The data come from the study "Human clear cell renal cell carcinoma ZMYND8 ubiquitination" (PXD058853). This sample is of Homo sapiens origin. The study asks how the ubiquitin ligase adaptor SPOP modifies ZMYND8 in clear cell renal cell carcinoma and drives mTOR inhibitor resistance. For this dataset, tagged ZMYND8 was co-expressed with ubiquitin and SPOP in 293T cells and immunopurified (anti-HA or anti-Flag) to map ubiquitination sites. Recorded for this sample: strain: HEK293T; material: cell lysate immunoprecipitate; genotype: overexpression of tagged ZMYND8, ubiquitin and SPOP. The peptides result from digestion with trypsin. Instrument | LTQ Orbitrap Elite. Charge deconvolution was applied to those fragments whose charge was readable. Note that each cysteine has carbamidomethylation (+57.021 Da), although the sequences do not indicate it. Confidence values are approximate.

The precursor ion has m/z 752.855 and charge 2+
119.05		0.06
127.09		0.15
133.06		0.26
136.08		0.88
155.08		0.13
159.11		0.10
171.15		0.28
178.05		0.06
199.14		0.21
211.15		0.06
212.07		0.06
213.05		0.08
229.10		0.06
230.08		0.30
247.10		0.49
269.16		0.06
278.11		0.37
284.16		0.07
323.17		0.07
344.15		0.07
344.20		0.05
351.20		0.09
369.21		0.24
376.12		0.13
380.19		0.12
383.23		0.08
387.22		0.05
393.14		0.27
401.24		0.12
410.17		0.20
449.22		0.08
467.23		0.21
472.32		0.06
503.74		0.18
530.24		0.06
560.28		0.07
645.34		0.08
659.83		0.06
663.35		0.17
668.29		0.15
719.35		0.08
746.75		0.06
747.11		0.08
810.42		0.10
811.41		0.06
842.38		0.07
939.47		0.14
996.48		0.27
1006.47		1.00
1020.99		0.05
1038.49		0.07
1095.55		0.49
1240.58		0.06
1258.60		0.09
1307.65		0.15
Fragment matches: [(133.06, "y1"), (247.10, "y2"), (410.17, "y3"), (842.38, "y7"), (1038.49, "y9"), (155.08, "b2"), (380.19, "b4"), (467.23, "b5"), (663.35, "b7"), (810.42, "b8"), (939.47, "b9"), (996.48, "b10"), (1095.55, "b11"), (1258.60, "b12"), (229.10, "y2-H2O"), (230.08, "y2-NH3"), (393.14, "y3-NH3"), (449.22, "b5-H2O"), (645.34, "b7-H2O"), (127.09, "a2"), (278.11, "int(YN)"), (284.16, "int(SPV)"), (323.17, "int(PPQ)"), (344.20, "int(PVF)"), (136.08, "Imm-Y")]
Peptide call: GPPQSPVFEGVYNN
P(correct): 0.99
Elemental formula: C68H97N17O22 | Intensity explained: 57% | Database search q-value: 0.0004 | From protein: Ataxin-2-like protein (ATXN2L, Q8WWM7) | Protein positions: 107-120 | Peptide ends: one end was not made by the enzyme | Residues the ladder does not order: G1-P2, P3-Q4, P6-V7